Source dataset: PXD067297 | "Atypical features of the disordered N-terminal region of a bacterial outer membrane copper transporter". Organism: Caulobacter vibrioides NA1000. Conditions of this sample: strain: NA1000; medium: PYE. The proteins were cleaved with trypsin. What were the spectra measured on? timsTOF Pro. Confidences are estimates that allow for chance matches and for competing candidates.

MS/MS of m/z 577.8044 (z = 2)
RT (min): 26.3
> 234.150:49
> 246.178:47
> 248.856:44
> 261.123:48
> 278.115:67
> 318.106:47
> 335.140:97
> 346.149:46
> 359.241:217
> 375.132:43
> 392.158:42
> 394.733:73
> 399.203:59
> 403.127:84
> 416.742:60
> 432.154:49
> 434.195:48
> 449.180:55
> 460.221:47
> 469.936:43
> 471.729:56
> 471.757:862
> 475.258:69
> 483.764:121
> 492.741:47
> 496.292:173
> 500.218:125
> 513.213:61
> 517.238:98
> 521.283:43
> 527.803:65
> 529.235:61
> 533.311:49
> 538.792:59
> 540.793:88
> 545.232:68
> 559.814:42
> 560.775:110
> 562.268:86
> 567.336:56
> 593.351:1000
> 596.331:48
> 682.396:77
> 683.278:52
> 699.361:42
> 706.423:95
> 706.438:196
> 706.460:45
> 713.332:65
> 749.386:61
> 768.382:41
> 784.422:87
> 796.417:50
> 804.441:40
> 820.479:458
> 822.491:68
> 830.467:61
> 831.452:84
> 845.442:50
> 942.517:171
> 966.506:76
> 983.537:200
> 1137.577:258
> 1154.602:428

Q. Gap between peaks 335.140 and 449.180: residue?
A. The spacing comes out at 114.040. That corresponds to asparagine (N), residue mass 114.043.

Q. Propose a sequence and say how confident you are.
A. GNYNLPHAIR - 0.99

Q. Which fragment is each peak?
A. b3-17 (318.106); b3 (335.140); y3 (359.241); internal NYN (392.158); b4-17 (432.154); b4 (449.180); y8-17^2+ (483.764); y4 (496.292); y9-17^2+ (540.793); b5-17 (545.232); b5 (562.268); y5 (593.351); y6 (706.438); y7 (820.479); y8-17 (966.506); y8 (983.537)

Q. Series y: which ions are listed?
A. y3, y4, y5, y6, y7 and y8.

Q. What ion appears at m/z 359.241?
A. The ion at m/z 359.241 is y3, corresponding to the last 3 residues (AIR), charge 1+.

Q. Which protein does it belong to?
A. Histidinol-phosphate aminotransferase 1 (hisC1, Q9A671), residues 328 to 337.